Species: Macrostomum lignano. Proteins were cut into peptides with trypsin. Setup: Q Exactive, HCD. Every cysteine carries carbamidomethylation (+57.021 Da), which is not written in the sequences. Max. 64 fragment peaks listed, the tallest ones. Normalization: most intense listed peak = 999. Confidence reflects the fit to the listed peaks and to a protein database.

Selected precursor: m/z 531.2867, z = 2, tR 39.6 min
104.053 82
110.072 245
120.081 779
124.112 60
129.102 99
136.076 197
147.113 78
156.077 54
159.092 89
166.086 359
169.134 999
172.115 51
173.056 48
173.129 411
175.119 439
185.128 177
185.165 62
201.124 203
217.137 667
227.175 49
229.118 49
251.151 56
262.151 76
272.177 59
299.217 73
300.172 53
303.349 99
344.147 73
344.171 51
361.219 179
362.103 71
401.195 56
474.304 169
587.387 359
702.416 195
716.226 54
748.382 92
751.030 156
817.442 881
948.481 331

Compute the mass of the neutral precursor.
That works out to 1060.559 Da: (m/z − 1.00728) × 2.

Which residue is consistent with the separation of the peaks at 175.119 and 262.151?
The step is 87.032; serine (S) has residue mass 87.032 and matches it.

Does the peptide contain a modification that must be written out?
No modifications to list.

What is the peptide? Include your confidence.
IMDDLIVSR - 99%

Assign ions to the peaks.
y(1) 175.119
y(2) 262.151
y(3) 361.219
y(4) 474.304
y(5) 587.387
y(6) 702.416
y(7) 817.442
y(8) 948.481
a(2) 217.137
DL-CO internal 201.124
LI internal 227.175
DL internal 229.118
DDL internal 344.147
MDD internal 362.103
imm. M 104.053

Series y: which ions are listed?
y1, y2, y3, y4, y5, y6, y7 and y8.

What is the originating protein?
Aminomethyltransferase, mitochondrial (A0A1I8IRT3), residues 210 to 218 (other genes whose proteins hold it: 4).

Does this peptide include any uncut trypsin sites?
None.